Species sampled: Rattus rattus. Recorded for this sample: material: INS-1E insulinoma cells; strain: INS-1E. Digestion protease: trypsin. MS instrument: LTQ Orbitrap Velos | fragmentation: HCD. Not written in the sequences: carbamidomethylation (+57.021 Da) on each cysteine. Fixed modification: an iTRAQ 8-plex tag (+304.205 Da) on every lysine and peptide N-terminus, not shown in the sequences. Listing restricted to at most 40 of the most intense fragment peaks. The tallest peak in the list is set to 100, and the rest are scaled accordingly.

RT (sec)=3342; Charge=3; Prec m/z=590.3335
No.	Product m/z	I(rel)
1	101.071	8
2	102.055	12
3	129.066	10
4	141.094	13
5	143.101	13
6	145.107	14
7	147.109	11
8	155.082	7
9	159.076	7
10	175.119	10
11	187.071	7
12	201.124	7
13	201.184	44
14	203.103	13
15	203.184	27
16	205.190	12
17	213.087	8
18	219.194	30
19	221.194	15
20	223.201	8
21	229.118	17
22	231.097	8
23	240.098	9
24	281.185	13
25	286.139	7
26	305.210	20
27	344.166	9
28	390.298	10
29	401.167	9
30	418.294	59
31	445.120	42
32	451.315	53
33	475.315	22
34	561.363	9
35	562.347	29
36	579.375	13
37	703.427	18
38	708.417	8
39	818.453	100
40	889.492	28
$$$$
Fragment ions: 101.07 Q immonium; 102.06 E immonium; 159.08 internal-DA-CO; 187.07 internal-DA; 201.12 internal-DI-CO; 203.10 internal-TE-CO; 213.09 internal-TE-H2O; 229.12 internal-DI; 231.10 internal-TE; 286.14 internal-GDI; 305.21 intact tag; 390.30 a1; 401.17 internal-GDID; 418.29 b1; 451.32 y1; 475.32 b2; 561.36 y2-H2O; 562.35 a3; 579.38 y2; 703.43 b4; 708.42 y3; 818.45 b5; 889.49 b6
Peptide call: LGDIDAATEQK
Confidence: 99%
Next best: -
Monoisotopic mass: 1767.9828 Da
Bond coverage: 8 of 10
Protein match: Oxysterol-binding protein (Osbpl10, F1LWM8)
Residues: 713-723
Neutral mass: 1767.979 Da
Order taken from the database: D3-I4, A7-T8